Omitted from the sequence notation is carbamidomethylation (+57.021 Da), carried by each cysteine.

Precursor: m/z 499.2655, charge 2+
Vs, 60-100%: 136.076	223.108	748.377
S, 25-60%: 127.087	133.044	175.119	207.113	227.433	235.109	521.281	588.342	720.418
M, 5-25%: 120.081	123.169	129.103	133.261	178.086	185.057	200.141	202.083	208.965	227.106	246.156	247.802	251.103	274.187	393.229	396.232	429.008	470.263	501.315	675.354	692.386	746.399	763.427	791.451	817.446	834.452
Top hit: YAAK(+43.01)QFAR
Certainty: 0.90
Monoisotopic mass: 996.5141 Da
Mass error: +2.3 ppm
Backbone bonds with an ion: 7 of 7
Precursor neutral mass: 996.516 Da
Residues the ladder does not order: none
Fragment annotation: Imm-Y = 136.076, a(2) = 207.113, y(1) = 175.119, y(4) = 521.281, b(2) = 235.109, y(6)-NH3 = 746.399, y(6) = 763.427, y(3) = 393.229, y(7)-NH3 = 817.446, Imm-F = 120.081, y(5)-NH3 = 675.354, y(5) = 692.386, y(7) = 834.452, y(2) = 246.156

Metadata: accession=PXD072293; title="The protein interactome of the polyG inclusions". The sample was obtained from Homo sapiens. Conditions of this sample: strain: HEK293T; material: cells; genotype: nuclear polyG-EGFP overexpression; treatment: transfection with polyG-EGFP plasmid; time: 48 hours post transfection; extract: purified sarcosyl-insoluble inclusion fraction. Digestion protease: trypsin. Tandem mass spectra were obtained on timsTOF Pro by means of HCD fragmentation.